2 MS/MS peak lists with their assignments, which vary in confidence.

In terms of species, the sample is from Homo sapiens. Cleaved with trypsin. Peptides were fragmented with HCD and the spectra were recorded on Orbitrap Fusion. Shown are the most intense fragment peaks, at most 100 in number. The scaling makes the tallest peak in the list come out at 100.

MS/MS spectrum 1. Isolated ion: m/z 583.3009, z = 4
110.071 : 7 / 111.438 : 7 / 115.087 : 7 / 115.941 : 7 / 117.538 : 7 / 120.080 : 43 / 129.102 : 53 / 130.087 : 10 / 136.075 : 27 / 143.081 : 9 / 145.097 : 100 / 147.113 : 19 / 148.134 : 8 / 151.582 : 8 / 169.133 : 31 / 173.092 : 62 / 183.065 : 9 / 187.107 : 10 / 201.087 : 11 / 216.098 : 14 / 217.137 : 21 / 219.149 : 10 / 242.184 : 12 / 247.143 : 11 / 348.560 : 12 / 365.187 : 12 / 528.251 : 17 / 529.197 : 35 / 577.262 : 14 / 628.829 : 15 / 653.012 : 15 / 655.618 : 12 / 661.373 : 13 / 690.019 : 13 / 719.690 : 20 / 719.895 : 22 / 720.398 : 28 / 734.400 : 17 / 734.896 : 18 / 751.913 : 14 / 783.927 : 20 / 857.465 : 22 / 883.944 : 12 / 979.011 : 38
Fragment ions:
| m/z | ion |
|---|---|
| 147.113 | y1 |
| 365.187 | y3 |
| 528.251 | y4 |
| 734.400 | y13^2+ |
| 783.927 | y14^2+ |
| 857.465 | y15^2+ |
| 979.011 | y17^2+ |
| 653.012 | y17^3+ |
| 719.690 | y19^3+ |
| 173.092 | b2 |
| 129.102 | y1-H2O |
| 130.087 | y1-NH3 |
| 145.097 | a2 |
| 115.087 | int AA-CO |
| 143.081 | int AA |
| 201.087 | int AE |
| 219.149 | int FV-CO |
| 247.143 | int FV |
| 120.080 | imm(F) |
| 136.075 | imm(Y) |
| 734.896 | y13^2+ iso1 |
Hits:
  TAAENEFVVLKKDVDAAYMSK via the M+1 peak	good, 90%
Calculated mass: 2328.1671 Da; Protein's organism: Homo sapiens; Precursor neutral mass: 2329.174 Da (M+1 peak); Order not fixed by the main ion series: T1-A2, A3-E4, N5-E6, V9-A17, M19-S20

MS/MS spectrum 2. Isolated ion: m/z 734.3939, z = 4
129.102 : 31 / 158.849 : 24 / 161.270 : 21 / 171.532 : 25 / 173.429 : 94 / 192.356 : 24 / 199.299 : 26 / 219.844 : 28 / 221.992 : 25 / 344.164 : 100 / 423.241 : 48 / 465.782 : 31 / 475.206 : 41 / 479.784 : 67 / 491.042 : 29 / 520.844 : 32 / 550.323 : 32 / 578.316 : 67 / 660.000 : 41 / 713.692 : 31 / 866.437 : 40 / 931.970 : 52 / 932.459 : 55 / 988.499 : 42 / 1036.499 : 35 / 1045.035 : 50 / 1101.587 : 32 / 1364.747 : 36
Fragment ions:
| m/z | ion |
|---|---|
| 866.437 | y15^2+ |
| 931.970 | y16^2+ |
| 988.499 | y17^2+ |
| 1045.035 | y18^2+ |
| 1101.587 | y19^2+ |
| 578.316 | b5 |
| 423.241 | b8^2+ |
| 479.784 | b9^2+ |
| 550.323 | a5 |
Hits:
  AVRNHPGLLLMDTTFRDAHQSLLATR via the M+1 peak	tentative, 60%
  something unlisted	tentative, 40%
Precursor neutral mass: 2933.546 Da (M+1 peak)